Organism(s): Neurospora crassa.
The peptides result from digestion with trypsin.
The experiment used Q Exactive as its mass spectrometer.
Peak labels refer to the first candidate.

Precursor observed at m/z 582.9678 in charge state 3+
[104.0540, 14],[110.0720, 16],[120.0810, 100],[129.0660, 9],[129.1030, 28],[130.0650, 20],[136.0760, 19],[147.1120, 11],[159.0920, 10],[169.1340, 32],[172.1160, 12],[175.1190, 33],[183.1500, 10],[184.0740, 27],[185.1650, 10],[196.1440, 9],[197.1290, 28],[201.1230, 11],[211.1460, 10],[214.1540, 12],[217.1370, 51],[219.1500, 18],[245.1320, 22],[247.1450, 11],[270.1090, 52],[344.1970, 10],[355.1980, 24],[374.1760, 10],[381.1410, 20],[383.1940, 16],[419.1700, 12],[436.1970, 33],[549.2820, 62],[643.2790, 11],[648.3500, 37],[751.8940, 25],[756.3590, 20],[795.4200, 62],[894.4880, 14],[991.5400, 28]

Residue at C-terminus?
Arginine, symbol R.

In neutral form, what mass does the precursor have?
First m/z − 1.00728, then × 3: 1745.882 Da.

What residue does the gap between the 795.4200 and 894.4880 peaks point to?
A difference of 99.0680 is observed; it matches valine (V), residue mass 99.0684.

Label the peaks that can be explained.
175.1190 -> y1, 436.1970 -> y3, 549.2820 -> y4, 648.3500 -> y5, 795.4200 -> y6, 894.4880 -> y7, 991.5400 -> y8, 751.8940 -> y13²⁺, 245.1320 -> b2, 374.1760 -> b3, 643.2790 -> b6, 756.3590 -> b7, 419.1700 -> y3-NH3, 217.1370 -> a2, 169.1340 -> internal-PV-CO, 183.1500 -> internal-IP-CO, 197.1290 -> internal-PV, 211.1460 -> internal-IP, 219.1500 -> internal-VF-CO, 247.1450 -> internal-VF, 270.1090 -> internal-PGD, 344.1970 -> internal-PVF, 383.1940 -> internal-PGDI, 104.0540 -> imm M, 120.0810 -> imm F

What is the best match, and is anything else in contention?
MLEPGDIPVFVITC(cam)R
Confidence in the match: very high, 99%
Other contenders: none found

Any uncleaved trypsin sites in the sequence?
Missed sites: 0.

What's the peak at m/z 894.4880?
At m/z 894.4880 the ion is y7, which denotes the last 7 residues (VFVITCR), charge 1+.

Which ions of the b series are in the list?
b2, b3, b6 and b7.

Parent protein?
Mitochondrial import inner membrane translocase subunit TIM44 (tim44, Q1K930), residues 452 to 466.